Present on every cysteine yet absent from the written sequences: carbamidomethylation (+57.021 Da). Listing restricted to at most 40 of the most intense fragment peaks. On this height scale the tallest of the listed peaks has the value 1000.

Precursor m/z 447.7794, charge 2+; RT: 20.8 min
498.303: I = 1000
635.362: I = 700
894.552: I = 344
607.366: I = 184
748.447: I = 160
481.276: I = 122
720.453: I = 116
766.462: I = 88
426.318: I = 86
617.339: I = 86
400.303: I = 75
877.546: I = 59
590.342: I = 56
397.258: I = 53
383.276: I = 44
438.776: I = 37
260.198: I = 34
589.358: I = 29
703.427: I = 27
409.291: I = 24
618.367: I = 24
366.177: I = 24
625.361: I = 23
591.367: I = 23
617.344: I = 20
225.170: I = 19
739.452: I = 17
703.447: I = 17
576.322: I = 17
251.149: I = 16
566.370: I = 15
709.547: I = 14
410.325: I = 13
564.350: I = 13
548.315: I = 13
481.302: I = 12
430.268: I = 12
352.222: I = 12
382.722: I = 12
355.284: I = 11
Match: RLLDHLK, probability 50% / RLLDHIK, probability 50%
Explained peaks (best match):
m/z 251.149: internal-HL
m/z 260.198: y2
m/z 355.284: a3
m/z 366.177: internal-LDH
m/z 383.276: b3
m/z 397.258: y3
m/z 438.776: prec-H2O++
m/z 481.276: b4-NH3
m/z 498.303: b4
m/z 607.366: y5-H2O
m/z 617.344: b5-H2O
m/z 625.361: y5
m/z 635.362: b5
m/z 720.453: a6
m/z 748.447: b6
m/z 894.552: prec

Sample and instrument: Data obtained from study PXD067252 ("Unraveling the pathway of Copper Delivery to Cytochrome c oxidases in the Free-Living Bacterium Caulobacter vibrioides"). Taxonomy: Caulobacter vibrioides NA1000. Sample conditions: strain: NA1000; material: whole cells. The peptides result from digestion with trypsin. The instrument in this experiment was timsTOF Pro.